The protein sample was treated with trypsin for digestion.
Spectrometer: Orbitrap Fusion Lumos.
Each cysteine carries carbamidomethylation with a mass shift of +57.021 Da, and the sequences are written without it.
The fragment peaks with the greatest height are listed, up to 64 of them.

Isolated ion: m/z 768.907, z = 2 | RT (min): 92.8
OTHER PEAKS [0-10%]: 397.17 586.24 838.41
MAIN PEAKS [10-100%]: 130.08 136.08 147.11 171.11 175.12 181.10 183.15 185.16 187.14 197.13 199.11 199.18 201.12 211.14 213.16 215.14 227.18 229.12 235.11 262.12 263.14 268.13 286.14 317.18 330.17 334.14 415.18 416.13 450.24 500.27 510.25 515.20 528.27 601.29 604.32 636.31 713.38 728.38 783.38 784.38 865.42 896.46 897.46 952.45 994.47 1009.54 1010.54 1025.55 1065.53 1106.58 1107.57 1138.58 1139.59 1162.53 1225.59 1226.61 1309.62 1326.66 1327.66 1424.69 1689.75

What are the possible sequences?
LPTSELIFGEQFR 99%

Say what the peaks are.
783.38 y6; 175.12 y1; 896.46 y7; 636.31 y5; 528.27 b5; 415.18 int. PTSE; 183.15 a2; 211.14 b2; 1326.66 y11; 1009.54 y8; 450.24 y3; 1138.58 y9; 510.25 b5-H2O; 500.27 a5; 268.13 int. PTS-H2O; 286.14 int. PTS; 334.14 int. FGE; 330.17 int. SEL